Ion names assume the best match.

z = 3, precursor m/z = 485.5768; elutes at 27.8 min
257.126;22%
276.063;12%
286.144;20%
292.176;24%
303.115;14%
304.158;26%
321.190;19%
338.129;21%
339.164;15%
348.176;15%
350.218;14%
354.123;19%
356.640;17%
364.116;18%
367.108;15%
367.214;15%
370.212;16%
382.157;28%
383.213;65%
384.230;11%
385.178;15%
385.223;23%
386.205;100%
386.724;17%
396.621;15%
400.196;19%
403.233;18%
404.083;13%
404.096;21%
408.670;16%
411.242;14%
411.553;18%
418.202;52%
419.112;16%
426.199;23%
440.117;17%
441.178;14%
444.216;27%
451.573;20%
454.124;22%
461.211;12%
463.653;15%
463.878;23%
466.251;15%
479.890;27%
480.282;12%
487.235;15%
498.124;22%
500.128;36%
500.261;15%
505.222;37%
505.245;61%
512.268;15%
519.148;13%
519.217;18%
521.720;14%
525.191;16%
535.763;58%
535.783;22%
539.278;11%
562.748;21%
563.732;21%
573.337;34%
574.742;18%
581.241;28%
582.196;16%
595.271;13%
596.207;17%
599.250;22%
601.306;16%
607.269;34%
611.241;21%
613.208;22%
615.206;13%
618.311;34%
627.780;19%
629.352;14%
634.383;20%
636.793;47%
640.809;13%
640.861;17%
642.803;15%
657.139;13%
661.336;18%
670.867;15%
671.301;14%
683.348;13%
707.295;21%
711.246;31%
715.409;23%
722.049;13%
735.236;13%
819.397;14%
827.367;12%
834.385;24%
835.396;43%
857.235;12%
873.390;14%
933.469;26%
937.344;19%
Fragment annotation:
304.158	y2
418.202	y3
505.245	y4
618.311	y5
834.385	y7
933.469	y8
535.763	y9^2
286.144	b3
640.809	b12^2
400.196	y3-H2O
487.235	y4-H2O
661.336	y12-H2O^2
819.397	b8-H2O
Best hit: DGLVHVSQ(deam)ISNER
Confidence in the match: 0.98
Modified residues: deamidation on Q8; Chemical formula: C60H99N19O23; Mass error: -5.2 ppm; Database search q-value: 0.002; Species: Caulobacter vibrioides; Measured neutral mass: 1453.709 Da

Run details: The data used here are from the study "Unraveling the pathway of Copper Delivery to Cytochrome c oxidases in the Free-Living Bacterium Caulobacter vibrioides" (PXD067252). The sample material stems from Caulobacter vibrioides NA1000. Protease for the digest: trypsin. Spectra were acquired on timsTOF Pro.